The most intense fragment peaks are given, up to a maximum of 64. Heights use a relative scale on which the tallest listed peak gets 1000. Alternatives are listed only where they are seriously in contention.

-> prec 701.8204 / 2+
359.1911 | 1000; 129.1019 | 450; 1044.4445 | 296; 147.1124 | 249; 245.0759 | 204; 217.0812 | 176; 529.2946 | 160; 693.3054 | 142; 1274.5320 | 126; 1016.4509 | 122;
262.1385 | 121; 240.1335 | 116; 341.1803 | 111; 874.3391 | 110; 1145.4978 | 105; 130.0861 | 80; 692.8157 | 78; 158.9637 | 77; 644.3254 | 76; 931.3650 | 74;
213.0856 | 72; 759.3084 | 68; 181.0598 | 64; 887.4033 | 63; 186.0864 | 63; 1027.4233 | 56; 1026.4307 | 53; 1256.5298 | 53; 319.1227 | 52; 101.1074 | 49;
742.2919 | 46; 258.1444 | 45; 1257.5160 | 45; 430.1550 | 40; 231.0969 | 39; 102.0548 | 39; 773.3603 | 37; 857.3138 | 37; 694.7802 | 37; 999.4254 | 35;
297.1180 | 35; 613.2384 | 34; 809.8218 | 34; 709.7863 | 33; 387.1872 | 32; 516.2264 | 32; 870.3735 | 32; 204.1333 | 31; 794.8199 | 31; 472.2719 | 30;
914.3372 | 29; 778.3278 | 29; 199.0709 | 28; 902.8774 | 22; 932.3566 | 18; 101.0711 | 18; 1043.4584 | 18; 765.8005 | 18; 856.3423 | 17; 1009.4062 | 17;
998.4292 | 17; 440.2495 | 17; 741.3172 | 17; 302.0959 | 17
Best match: KEEENEN(deam)GIPDK, probability 99%
Monoisotopic mass: 1401.6260 Da; Mass error: +0.2 ppm; Explained intensity: 87%
Assignments: {"a1": 101.1074, "imm(E)": 102.0548, "y1-H2O": 129.1019, "y1-NH3": 130.0861, "y1": 147.1124, "internal-PD": 213.0856, "internal-EN(deam)-CO": 217.0812, "b2-H2O": 240.1335, "internal-EN(deam)": 245.0759, "b2": 258.1444, "y2": 262.1385, "internal-EN(deam)G": 302.0959, "y3-H2O": 341.1803, "y3": 359.1911, "b3": 387.1872, "y4": 472.2719, "b4": 516.2264, "y5": 529.2946, "b5-NH3": 613.2384, "y6": 644.3254, "precursor-H2O++": 692.8157, "precursor-NH3++": 693.3054, "b6-NH3": 742.2919, "b6": 759.3084, "y7": 773.3603, "b7-H2O": 856.3423, "b7-NH3": 857.3138, "y8-NH3": 870.3735, "b7": 874.3391, "y8": 887.4033, "b8-NH3": 914.3372, "b8": 931.3650, "y9-H2O": 998.4292, "y9-NH3": 999.4254, "y9": 1016.4509, "b9-H2O": 1026.4307, "b9-NH3": 1027.4233, "b9": 1044.4445, "y10": 1145.4978, "b11": 1256.5298, "y11-NH3": 1257.5160, "y11": 1274.5320}

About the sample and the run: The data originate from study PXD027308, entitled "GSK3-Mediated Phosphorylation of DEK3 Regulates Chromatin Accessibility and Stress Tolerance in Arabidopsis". Source species: Arabidopsis thaliana. Sample conditions: material: seedling nuclei; time: 10 days old; genotype: DEK3 T313A-GFP (phospho-null); treatment: GFP immunoprecipitation; extract: anti-GFP pull-down of cross-linked nuclear extract. Proteins were subjected to digestion with trypsin. Instrument = Q Exactive; fragmentation = HCD.